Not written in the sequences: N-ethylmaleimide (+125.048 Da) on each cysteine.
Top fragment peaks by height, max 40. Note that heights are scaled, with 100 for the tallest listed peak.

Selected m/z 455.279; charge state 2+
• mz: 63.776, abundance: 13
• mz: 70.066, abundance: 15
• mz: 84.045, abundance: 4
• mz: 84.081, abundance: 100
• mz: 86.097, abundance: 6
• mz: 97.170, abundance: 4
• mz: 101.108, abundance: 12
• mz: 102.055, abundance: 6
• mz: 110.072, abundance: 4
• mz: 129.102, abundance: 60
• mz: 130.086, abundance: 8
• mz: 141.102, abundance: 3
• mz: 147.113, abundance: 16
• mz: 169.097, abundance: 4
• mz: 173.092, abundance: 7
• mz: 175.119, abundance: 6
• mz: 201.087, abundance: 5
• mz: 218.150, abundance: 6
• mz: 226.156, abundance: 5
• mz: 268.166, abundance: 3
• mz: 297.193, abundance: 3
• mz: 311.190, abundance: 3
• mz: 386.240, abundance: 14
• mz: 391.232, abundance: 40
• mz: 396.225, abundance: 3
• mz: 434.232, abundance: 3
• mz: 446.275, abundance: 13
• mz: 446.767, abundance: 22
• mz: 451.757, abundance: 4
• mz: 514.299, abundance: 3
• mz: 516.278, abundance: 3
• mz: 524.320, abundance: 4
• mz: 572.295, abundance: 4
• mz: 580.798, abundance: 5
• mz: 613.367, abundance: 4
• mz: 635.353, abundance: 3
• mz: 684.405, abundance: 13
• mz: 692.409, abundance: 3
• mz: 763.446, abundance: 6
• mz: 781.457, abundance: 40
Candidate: KPAVQPAAK - secure, 99%
Intensity explained: 85% | Backbone bonds with an ion: 8 of 8 | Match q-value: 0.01 | Protein: Nopp140, isoform E (Nopp140, M9PFZ1) | Protein positions: 240-248 | Precursor neutral mass: 908.543 Da
Peak annotations: 70.066 [imm. P] | 84.045 [imm. Q-NH3] | 84.081 [imm. K-NH3] | 101.108 [a1] | 129.102 [y1-H2O] | 130.086 [y1-NH3] | 141.102 [int. PA-CO] | 147.113 [y1] | 169.097 [int. PA] | 218.150 [y2] | 226.156 [b2] | 268.166 [int. PAV] | 297.193 [b3] | 311.190 [b6 2+] | 386.240 [y4] | 391.232 [y8 2+] | 396.225 [int. PAVQ] | 446.275 [p-H2O 2+] | 446.767 [p-NH3 2+] | 514.299 [y5] | 524.320 [b5] | 613.367 [y6] | 684.405 [y7] | 692.409 [b7] | 763.446 [b8] | 781.457 [y8]

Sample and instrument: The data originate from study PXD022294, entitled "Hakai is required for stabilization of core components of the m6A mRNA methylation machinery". The sample comes from Drosophila melanogaster. The digestion used trypsin. Precursors were fragmented using HCD; instrument: Q Exactive Plus.